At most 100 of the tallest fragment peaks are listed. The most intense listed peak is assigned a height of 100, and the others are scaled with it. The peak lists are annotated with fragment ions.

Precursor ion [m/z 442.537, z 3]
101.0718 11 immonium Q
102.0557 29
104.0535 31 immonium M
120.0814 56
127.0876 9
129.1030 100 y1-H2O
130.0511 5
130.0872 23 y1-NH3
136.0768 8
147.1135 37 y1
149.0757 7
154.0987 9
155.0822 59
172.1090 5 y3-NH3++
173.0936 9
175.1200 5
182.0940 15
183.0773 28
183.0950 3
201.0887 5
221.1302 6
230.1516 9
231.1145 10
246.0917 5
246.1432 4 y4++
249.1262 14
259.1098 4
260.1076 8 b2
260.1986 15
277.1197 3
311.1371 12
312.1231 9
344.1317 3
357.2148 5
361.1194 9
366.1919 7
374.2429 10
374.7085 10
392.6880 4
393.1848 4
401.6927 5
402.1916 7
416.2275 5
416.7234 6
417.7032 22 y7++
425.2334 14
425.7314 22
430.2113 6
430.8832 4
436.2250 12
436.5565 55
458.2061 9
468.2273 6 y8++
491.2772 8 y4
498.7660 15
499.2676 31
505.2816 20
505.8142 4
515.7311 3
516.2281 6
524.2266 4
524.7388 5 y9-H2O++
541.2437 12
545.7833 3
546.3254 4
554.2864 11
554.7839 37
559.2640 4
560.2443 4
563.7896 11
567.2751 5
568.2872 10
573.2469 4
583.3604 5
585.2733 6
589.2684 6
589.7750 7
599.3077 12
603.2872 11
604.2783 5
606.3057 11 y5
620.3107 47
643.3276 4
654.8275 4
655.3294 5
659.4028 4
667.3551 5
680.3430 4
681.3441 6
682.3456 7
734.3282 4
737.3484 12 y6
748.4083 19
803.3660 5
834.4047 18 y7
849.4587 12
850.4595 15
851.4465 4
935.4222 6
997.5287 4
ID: MQMTPMDMRGK
Match probability: 99%
Modifications: none | Theoretical neutral mass: 1324.5760 Da | Share of listed intensity explained: 25% | Bonds covered: 7 of 10 | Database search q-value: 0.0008 | Protein: DivIVA family (DEACI_0171, A0A8S0X6X7) | Protein positions: 1-11 | Measured neutral mass: 1324.589 Da | Order taken from the database: M1-Q2, M8-G10
Likely also present: QAEFTKDMNLK, 3+, precursor 442.23. Ions: 260.1986 = y2 | 374.2429 = y3 | 505.2816 = y4 | 620.3107 = y5 | 748.4083 = y6 | 849.4587 = y7

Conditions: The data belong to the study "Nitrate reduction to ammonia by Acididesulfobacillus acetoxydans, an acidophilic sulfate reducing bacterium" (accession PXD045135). Organism(s): Acididesulfobacillus acetoxydans. Recorded for this sample: strain: DSM 29876; material: cells; medium: anoxic basal medium with glycerol and yeast extract; time: mid-exponential phase; treatment: sulfate as electron acceptor (20 mM sulfate). The proteins were cleaved with trypsin. The fragmentation method was HCD, and the measurements were made on Orbitrap Exploris 480.